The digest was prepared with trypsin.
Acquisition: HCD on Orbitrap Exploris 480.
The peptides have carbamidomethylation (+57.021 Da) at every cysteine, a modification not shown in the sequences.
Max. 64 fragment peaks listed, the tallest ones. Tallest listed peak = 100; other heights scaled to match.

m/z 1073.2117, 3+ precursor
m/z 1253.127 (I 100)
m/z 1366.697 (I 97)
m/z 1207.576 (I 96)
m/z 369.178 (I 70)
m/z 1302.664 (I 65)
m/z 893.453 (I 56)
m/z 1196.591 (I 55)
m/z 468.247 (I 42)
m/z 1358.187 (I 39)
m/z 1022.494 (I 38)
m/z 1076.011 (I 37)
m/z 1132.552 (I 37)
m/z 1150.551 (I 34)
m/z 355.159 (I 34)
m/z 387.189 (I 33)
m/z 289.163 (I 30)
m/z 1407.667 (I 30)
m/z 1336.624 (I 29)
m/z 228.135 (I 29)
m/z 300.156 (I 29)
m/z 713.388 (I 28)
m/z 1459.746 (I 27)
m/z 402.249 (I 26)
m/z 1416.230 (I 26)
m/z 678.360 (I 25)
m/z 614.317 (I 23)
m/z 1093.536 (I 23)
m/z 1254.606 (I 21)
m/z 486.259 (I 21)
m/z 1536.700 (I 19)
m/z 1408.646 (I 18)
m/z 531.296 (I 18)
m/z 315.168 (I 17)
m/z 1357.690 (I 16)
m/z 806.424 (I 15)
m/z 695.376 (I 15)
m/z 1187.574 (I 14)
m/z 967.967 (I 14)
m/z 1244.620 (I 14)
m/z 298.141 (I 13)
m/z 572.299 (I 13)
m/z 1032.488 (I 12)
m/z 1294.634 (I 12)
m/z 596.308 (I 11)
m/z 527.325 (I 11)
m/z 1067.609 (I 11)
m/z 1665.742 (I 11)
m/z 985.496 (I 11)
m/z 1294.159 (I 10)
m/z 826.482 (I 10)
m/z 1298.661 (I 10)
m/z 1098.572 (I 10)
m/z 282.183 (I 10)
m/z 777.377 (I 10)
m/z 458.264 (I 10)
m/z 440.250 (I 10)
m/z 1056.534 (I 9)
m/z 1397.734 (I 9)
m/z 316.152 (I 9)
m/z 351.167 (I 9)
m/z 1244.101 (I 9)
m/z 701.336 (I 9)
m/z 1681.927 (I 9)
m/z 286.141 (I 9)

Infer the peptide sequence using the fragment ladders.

A precursor at m/z 1073.2117 with charge 3+ means a neutral mass of 3216.613 Da.

y fragments, read from the C-terminus, starting with one water and one proton (19.018):
y2 289.163: +270.145 = possibly N + R
y3 402.249: +113.086 = L/I
y4 531.296: +129.047 = E
y5 678.360: +147.064 = F
y6 806.424: +128.064 = Q
y7 893.453: +87.029 = S
y8 1022.494: +129.041 = E
y9 1093.536: +71.042 = A
y10 1150.551: +57.015 = G
y11 1207.576: +57.025 = G
y12 1336.624: +129.048 = E
y13 1407.667: +71.043 = A
y14 1536.700: +129.033 = E
y15 1665.742: +129.042 = E
Delta mass, final y ion to intact peptide (MH+): 1551.88 = a stretch that the mass alone does not identify

b series, read from the N-terminus, beginning at a proton (1.007):
b ion 300.156: +299.149 = possibly L/I + W
b ion 387.189: +87.033 = S
b ion 486.259: +99.070 = V
b ion 614.317: +128.058 = Q
b ion 713.388: +99.071 = V
b ion 826.482: +113.094 = L/I
b ion 1067.609: +241.127 = possibly L/I + Q
b ion 1681.927: +614.318 = a stretch that the mass alone does not identify

b 1067.609 plus y 1665.742 differs from the neutral mass plus two protons by 485.28 = a stretch that the mass alone does not identify

Reading, N- to C-terminus: [gap 299.149]SVQVL[gap 241.127][gap 485.28]EEAEGGAESQFEL[gap 270.145] (unresolved stretches are given as masses). L stands for leucine or isoleucine, which have the same mass.

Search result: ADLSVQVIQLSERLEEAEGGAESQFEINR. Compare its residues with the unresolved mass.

299.149: ADL, 299.148 by calculation
241.127: QL, 241.143 by calculation
485.28: SERL, 485.260 by calculation
270.145: NR, 270.144 by calculation
Its calculated mass is 3216.590 Da, and the precursor gives 3216.613.

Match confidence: highly likely, 90%
Peak annotations: 289.163 = y2, 402.249 = y3, 531.296 = y4, 678.360 = y5, 806.424 = y6, 893.453 = y7, 1022.494 = y8, 1093.536 = y9, 1150.551 = y10, 1207.576 = y11, 1336.624 = y12, 1407.667 = y13, 1536.700 = y14, 1665.742 = y15, 967.967 = y17²⁺, 1032.488 = y18²⁺, 1076.011 = y19²⁺, 1132.552 = y20²⁺, 1196.591 = y21²⁺, 1253.127 = y22²⁺, 1302.664 = y23²⁺, 1366.697 = y24²⁺, 1416.230 = y25²⁺, 1459.746 = y26²⁺, 300.156 = b3, 387.189 = b4, 486.259 = b5, 614.317 = b6, 713.388 = b7, 826.482 = b8, 1067.609 = b10, 1681.927 = b15, 1098.572 = b21²⁺, 1187.574 = y21-H2O²⁺, 1244.101 = y22-H2O²⁺, 1244.620 = y22-NH3²⁺, 1294.159 = y23-NH3²⁺, 1357.690 = y24-H2O²⁺, 1358.187 = y24-NH3²⁺, 369.178 = b4-H2O, 468.247 = b5-H2O, 596.308 = b6-H2O, 695.376 = b7-H2O, 458.264 = a5, 228.135 = int. VQ, 298.141 = int. DLS-H2O, 315.168 = int. SVQ, 316.152 = int. DLS